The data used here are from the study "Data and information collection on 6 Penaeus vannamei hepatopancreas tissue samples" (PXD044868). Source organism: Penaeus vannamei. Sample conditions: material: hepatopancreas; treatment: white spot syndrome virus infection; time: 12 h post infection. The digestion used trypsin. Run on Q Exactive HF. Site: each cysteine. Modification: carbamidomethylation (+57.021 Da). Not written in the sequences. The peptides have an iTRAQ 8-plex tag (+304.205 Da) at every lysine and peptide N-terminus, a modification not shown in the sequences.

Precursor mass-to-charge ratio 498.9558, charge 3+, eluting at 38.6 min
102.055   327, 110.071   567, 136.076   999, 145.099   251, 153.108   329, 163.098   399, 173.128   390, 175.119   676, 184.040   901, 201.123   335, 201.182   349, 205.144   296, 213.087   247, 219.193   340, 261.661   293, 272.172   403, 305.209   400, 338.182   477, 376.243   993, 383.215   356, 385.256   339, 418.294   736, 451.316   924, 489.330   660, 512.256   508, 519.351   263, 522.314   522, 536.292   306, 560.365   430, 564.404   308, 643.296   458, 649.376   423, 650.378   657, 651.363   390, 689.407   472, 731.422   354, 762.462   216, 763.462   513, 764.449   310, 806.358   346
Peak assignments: y1+ (175.119) | y2+ (272.172) | y3+ (385.256) | y4+ (522.314) | y4++ (261.661) | y5+ (651.363) | b1+ (418.294) | b4+ (731.422) | Imm-E (102.055) | Imm-H (110.071)
Plausible peptides:
- LTPDLEHLPR	secure
Modifications: only the fixed ones | Precursor mass error: -3.5 ppm | Share of listed intensity explained: 25% | Bonds covered: 7 of 9 | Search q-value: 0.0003 | Observed mass: 1493.846 Da